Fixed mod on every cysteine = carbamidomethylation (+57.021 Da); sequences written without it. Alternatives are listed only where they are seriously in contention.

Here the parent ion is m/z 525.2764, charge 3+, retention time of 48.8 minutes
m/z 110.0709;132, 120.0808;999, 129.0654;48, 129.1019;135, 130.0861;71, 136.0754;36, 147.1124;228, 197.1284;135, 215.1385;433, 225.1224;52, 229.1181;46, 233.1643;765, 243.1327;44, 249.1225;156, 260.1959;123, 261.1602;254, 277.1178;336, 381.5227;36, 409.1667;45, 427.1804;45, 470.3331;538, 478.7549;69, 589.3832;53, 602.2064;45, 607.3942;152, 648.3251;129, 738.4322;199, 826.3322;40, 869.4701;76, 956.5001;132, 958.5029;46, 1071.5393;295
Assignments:
110.0709,imm. H
120.0808,imm. F
129.1019,y1-18
130.0861,y1-17
147.1124,y1
215.1385,internal EI-28
225.1224,internal EI-18
229.1181,internal ID
233.1643,a2
243.1327,internal EI
249.1225,internal FE-28
260.1959,y2
261.1602,b2
277.1178,internal FE
470.3331,y4
478.7549,y8(2+)
607.3942,y5
648.3251,y11-18(2+)
738.4322,y6
869.4701,y7
956.5001,y8
1071.5393,y9
Sequence: LFEIDSMMHPLIK
Conf.: firm, 99%
Mods: none
Elemental formula: C72H116N16O19S2
Monoisotopic mass: 1572.8044 Da
Precursor error: +1.9 ppm
Matched intensity: 91%
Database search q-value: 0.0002

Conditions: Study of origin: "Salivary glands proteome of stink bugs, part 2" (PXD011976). Sample source (organism): Nezara viridula. The sample: material: salivary glands; sex and stage: mature female; extract: soluble protein extract, trypsin digest. The digestion used trypsin. The measurements were made on Q Exactive Plus.